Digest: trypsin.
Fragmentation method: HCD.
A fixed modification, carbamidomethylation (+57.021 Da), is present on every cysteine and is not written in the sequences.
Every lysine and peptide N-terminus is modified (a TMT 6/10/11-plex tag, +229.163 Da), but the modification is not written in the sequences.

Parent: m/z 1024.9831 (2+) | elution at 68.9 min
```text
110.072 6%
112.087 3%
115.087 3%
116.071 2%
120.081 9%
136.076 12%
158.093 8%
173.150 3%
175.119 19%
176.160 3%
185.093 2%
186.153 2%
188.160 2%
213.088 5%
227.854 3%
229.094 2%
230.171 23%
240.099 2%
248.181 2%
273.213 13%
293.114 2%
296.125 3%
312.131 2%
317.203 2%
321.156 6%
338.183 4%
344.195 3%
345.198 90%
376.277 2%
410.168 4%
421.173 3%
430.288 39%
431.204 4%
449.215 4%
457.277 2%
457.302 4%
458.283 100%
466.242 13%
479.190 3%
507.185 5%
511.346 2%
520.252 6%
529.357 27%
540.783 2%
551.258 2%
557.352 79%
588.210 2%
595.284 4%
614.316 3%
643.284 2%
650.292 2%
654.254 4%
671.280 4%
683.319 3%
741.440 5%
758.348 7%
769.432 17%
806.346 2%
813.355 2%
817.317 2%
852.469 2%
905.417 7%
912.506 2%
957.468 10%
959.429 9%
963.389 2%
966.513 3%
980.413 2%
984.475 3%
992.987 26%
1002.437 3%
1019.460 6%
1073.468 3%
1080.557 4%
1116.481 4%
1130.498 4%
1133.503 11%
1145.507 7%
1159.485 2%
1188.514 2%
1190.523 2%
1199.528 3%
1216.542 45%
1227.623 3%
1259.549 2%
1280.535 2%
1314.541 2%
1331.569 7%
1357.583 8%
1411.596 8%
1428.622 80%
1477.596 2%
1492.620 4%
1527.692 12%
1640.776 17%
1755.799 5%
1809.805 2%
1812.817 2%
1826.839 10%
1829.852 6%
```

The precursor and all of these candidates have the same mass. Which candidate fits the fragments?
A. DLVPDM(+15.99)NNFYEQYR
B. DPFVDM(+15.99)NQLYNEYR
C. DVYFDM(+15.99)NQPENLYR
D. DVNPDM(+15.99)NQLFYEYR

The peptide is DLVPDM(+15.99)NNFYEQYR (A). Number of matched b and y ions: 14 for A, 3 for B, 4 for C and 3 for D.

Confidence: very strong, 99%
Fragment matches: 112.09: Imm-R-NH3; 120.08: Imm-F; 136.08: Imm-Y; 158.09: y1-NH3; 175.12: y1; 185.09: int(PD-CO); 213.09: int(PD); 229.09: int(NN); 230.17: cleaved tag; 293.11: int(YE); 317.20: a1; 321.16: y2-NH3; 338.18: y2; 345.20: b1; 421.17: int(YEQ); 430.29: a2; 449.22: y3-NH3; 458.28: b2; 466.24: y3; 529.36: a3; 557.35: b3; 588.21: int(PDM(+15.99)NN); 595.28: y4; 741.44: a5; 758.35: y5; 769.43: b5; 852.47: b6-CH4SO; 905.42: y6; 966.51: b7-CH4SO; 992.99: prec-CH4SO^2; 1002.44: y7-NH3; 1019.46: y7; 1080.56: b8-CH4SO; 1116.48: y8-NH3; 1133.50: y8; 1216.54: y9-CH4SO; 1227.62: b9-CH4SO; 1280.54: y9; 1331.57: y10-CH4SO; 1428.62: y11-CH4SO; 1492.62: y11; 1527.69: y12-CH4SO; 1640.78: y13-CH4SO